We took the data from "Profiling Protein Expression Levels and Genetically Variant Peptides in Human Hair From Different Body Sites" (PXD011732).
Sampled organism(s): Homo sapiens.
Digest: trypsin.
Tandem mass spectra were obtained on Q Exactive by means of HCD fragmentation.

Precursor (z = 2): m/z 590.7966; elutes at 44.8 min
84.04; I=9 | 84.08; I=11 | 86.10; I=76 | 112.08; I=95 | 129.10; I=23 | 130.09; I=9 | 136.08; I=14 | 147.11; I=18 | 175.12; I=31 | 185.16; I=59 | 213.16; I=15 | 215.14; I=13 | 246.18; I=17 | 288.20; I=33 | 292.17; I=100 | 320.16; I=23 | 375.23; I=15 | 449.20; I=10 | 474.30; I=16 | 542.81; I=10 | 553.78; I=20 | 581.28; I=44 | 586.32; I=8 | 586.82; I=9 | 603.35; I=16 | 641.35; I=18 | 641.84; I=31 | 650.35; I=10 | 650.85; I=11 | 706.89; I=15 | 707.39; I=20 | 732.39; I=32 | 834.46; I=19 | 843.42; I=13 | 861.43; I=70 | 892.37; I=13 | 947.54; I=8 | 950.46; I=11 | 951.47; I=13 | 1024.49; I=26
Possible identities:
#1 K[Formyl]YEEEVSLR	high
Modifications: formylation on K1
Molecular formula: C51H81N13O19
Matched intensity: 51%
Measured neutral mass: 1179.579 Da
Residues the ladder does not order: none
Fragment ions: 175.12 (y1+) | 288.20 (y2+) | 375.23 (y3+) | 474.30 (y4+) | 603.35 (y5+) | 732.39 (y6+) | 861.43 (y7+) | 1024.49 (y8+) | 320.16 (b2+) | 449.20 (b3+) | 586.32 (y5-NH3+) | 843.42 (y7-H2O+) | 129.10 (a1+) | 292.17 (a2+) | 84.04 (Imm-E-H2O) | 86.10 (Imm-L/I) | 136.08 (Imm-Y)